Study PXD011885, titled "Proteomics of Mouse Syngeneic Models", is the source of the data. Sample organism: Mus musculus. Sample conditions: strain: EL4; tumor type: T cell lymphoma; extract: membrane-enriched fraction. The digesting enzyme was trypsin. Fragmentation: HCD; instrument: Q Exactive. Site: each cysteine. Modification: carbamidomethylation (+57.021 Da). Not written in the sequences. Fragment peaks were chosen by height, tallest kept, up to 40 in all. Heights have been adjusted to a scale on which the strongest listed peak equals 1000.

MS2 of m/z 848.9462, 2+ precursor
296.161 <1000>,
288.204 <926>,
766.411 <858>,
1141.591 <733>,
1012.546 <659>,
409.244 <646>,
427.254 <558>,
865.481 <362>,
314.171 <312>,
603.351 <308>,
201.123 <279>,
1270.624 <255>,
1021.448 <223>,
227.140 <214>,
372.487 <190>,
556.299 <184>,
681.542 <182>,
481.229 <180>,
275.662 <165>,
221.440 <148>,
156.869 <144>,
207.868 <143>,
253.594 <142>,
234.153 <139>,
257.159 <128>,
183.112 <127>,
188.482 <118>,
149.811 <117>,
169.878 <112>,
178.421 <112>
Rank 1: (+42.01)-ALSLEEFVYSLDLR
Match probability: 99%
Competing matches: none
Chemical formula: C78H121N17O25; Theoretical neutral mass: 1695.8720 Da; Backbone bonds with an ion: 9 of 13; From protein: Protein THEMIS (Themis, Q8BGW0); Neutral mass: 1695.878 Da; Order not shown by the fragments: A1-L2, S10-D12, L13-R14
Peaks accounted for: {"y2": 288.204, "y5": 603.351, "y6": 766.411, "y7": 865.481, "y8": 1012.546, "y9": 1141.591, "y10": 1270.624, "b2": 227.140, "b3": 314.171, "b4": 427.254, "b5": 556.299, "b3-H2O": 296.161, "b4-H2O": 409.244, "LS-H2O internal": 183.112, "LS internal": 201.123}